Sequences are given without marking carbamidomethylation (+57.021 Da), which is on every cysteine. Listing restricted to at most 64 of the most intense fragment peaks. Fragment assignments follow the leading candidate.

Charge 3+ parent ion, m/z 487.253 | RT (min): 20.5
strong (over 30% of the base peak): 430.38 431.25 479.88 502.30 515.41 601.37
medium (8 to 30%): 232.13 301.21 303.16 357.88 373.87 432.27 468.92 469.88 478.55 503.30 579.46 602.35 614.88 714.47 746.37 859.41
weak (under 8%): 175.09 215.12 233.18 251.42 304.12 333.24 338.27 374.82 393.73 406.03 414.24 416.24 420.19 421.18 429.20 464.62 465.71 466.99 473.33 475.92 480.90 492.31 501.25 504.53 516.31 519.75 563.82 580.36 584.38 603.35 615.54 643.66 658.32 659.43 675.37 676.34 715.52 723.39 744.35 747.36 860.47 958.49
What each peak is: y1+ 175.09, y2+ 232.13, y3+ 303.16, y4+ 431.25, y5+ 502.30, y6+ 601.37, y6++ 301.21, y7+ 714.47, y7++ 357.88, b6+ 675.37, b6++ 338.27, b7+ 746.37, b7++ 373.87, b8+ 859.41, b8++ 430.38, b9+ 958.49, b9++ 479.88, b10++ 515.41, b11++ 579.46, b12++ 614.88, y4-NH3+ 414.24, b8-H2O++ 421.18, y4+ M+1 432.27, y5+ M+1 503.30, y6+ M+1 602.35, b6+ M+1 676.34, y7+ M+1 715.52, b7+ M+1 747.36, b8+ M+1 860.47
Sequence: HHEAEAAIVAQAGR
Conf.: very strong
Modifications: none; Molecular formula: C61H98N22O20; Matched intensity: 83%; Bond coverage: 8 of 13; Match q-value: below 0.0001; Protein match: Protein translocase subunit SecA (secA, U1GM93); Residues: 463-476; Precursor neutral mass: 1458.737 Da

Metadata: The biological material was derived from Cutibacterium granulosum DSM 20700. Proteins were digested with trypsin. Instrument = Orbitrap Fusion Lumos; fragmentation = CID. Fragments were measured at unit resolution, so match them within 0.5 m/z.